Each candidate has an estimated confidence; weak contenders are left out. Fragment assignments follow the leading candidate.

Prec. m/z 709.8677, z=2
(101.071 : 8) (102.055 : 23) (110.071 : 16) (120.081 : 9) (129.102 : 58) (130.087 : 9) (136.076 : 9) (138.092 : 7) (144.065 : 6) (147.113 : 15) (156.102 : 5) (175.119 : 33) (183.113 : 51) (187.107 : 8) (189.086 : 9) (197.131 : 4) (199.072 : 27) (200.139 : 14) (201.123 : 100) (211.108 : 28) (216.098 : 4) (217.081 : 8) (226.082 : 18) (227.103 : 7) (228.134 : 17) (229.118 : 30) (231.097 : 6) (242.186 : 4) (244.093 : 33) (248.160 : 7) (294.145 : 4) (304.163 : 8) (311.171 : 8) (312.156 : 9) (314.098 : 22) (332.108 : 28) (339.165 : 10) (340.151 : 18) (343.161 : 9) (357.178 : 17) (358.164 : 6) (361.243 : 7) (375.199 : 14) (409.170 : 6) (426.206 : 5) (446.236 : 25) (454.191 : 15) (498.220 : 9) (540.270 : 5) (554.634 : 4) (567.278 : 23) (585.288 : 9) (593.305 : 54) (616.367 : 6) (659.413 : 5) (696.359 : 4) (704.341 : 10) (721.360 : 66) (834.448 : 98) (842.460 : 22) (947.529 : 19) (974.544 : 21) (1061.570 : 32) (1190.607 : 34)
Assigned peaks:
mz,ion
175.12,y1
304.16,y2
375.20,y3
446.24,y4
593.31,y5
721.36,y6
834.45,y7
947.53,y8
1061.57,y9
1190.61,y10
229.12,b2
358.16,b3
585.29,b5
704.34,y6-NH3
211.11,b2-H2O
340.15,b3-H2O
454.19,b4-H2O
567.28,b5-H2O
102.06,a1
201.12,a2
200.14,internal NL-CO
216.10,internal EN-CO
226.08,internal EN-H2O
228.13,internal NL
244.09,internal EN
339.17,internal ENL-H2O
343.16,internal VEN
357.18,internal ENL
101.07,Q immonium
120.08,F immonium
Hits:
  EVENLLQFAAER	99%
Modifications: none; Calculated monoisotopic mass: 1417.7201 Da; Matched intensity: 65%; Protein match: Endoribonuclease YbeY (ybeY, P46347); Organism: Bacillus subtilis; Precursor neutral mass: 1417.721 Da; Stretches of unproven order: E1-V2

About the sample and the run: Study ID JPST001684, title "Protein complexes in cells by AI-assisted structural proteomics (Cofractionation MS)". Sampled organism(s): Bacillus subtilis subsp. subtilis str. 168. Recorded for this sample: strain: 168. Proteins were digested with trypsin. Instrument used: Q Exactive.